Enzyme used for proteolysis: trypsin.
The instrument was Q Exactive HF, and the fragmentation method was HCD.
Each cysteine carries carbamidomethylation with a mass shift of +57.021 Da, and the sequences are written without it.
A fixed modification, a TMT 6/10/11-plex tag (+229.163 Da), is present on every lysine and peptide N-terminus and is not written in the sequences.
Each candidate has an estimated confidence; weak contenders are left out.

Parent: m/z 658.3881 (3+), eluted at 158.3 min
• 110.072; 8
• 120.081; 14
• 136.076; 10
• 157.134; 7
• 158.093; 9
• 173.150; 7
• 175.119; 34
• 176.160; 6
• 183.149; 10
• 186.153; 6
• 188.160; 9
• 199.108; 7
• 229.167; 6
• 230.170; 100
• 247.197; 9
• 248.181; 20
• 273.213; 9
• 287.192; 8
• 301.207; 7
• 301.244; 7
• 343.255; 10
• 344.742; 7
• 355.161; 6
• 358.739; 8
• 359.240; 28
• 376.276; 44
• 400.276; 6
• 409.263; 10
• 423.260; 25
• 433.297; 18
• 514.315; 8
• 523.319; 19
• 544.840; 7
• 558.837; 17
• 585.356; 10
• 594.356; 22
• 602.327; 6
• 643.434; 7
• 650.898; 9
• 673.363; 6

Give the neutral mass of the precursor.
1972.142 Da, which is the difference m/z − 1.00728 multiplied by 3.

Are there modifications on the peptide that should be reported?
No.

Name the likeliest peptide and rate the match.
KEELSAALAAGDALR (confidence 99%)

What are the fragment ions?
[(175.119, "y1 +R"), (359.240, "y3 +AL"), (602.327, "y6 +AGD"), (673.363, "y7 +A"), (358.739, "b2++ +KE"), (423.260, "b3++ +E"), (523.319, "b5++ +LS"), (558.837, "b6++ +A"), (594.356, "b7++ +A"), (650.898, "b8++ +L"), (158.093, "y1-NH3"), (514.315, "b5-H2O++"), (585.356, "b7-H2O++"), (230.170, "tag ion")]

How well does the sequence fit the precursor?
Calculated m/z 658.3859 implies an error of +3.3 ppm.

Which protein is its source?
Kinetochore protein SPC25 (EMIHUDRAFT_210704, R1E606), residues 75 to 89 (shared; other genes: 1).